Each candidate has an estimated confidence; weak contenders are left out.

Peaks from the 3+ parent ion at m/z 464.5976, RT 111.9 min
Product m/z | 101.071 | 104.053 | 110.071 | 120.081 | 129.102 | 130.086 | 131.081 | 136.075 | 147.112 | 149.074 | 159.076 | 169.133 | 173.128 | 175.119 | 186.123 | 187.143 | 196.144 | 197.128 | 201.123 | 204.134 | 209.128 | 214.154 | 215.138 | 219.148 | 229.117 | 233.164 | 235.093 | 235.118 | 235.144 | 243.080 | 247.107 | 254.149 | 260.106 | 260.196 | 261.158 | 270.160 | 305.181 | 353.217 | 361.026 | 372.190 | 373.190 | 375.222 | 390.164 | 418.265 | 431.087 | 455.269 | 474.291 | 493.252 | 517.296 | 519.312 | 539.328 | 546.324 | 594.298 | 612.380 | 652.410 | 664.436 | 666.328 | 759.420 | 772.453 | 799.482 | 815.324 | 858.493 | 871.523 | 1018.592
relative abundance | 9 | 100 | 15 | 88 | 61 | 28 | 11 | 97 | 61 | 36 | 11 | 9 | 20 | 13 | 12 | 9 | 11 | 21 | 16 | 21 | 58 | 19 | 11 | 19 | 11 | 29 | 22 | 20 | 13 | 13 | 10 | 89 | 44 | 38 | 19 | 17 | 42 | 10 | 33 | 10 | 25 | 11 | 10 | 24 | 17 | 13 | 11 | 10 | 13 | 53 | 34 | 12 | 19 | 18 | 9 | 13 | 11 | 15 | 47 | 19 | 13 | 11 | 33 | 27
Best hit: TGSIPHFLPAVPR - 90%
PTMs: none
Formula: C65H102N18O16
Calculated monoisotopic mass: 1390.7721 Da
Bonds covered: 7 of 12
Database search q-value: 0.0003
Protein's organism: Saccharomyces cerevisiae
Measured neutral mass: 1390.771 Da
Interpreted peaks: 110.07 is H immonium | 120.08 is F immonium | 131.08 is a2 | 159.08 is b2 | 175.12 is y1 | 186.12 is y3 2+ | 517.30 is y9 2+ | 539.33 is y5 | 652.41 is y6 | 799.48 is y7

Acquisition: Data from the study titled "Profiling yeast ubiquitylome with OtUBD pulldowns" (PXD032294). This one is from Saccharomyces cerevisiae. The sample: material: whole cell lysate, affinity pulldown eluate; medium: YPD; time: mid-exponential phase. Enzyme: trypsin. Acquisition was done on Q Exactive.